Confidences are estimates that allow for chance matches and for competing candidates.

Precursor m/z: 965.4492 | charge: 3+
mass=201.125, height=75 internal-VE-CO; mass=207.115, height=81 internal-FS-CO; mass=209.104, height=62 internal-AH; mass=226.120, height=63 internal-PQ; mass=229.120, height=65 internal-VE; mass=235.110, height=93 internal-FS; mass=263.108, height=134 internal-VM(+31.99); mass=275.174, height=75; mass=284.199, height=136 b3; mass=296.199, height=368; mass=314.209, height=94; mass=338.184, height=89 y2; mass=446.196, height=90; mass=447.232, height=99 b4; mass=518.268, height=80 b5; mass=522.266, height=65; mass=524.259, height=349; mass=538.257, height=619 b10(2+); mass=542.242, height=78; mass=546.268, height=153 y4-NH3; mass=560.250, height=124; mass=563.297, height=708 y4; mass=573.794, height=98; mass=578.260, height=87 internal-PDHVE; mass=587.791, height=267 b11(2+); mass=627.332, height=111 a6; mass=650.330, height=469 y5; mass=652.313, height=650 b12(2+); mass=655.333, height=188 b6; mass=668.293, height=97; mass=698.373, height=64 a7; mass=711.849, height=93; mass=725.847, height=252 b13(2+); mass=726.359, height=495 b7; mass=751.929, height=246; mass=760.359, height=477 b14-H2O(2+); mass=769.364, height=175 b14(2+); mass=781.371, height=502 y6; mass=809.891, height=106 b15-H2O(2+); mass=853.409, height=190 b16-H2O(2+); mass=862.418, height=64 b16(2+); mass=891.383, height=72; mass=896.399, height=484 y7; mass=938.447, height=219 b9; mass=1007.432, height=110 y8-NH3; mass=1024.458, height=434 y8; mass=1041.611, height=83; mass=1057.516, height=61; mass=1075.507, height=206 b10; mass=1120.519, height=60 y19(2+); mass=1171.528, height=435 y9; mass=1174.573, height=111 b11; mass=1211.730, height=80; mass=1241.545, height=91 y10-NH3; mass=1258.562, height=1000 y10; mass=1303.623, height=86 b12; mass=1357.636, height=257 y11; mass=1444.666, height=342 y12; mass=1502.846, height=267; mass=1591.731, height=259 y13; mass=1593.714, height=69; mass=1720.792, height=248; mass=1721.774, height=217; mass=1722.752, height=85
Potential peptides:
  AIVM(+31.99)AHAPDHVEFSVSFQDMSPQYR (0.90)
Modified residues: dioxidation on M4 | Monoisotopic mass: 2893.3163 Da | Error: +3.3 ppm | Explained intensity: 78% | Order taken from the database: A1-V3, P8-D9, P22-Q23, Y24-R25

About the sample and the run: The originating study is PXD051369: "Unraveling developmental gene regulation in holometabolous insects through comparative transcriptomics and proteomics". Sampled organism(s): Bombyx mori. The proteins underwent trypsin digestion. MS2 spectra: HCD, acquired on Orbitrap Exploris 480.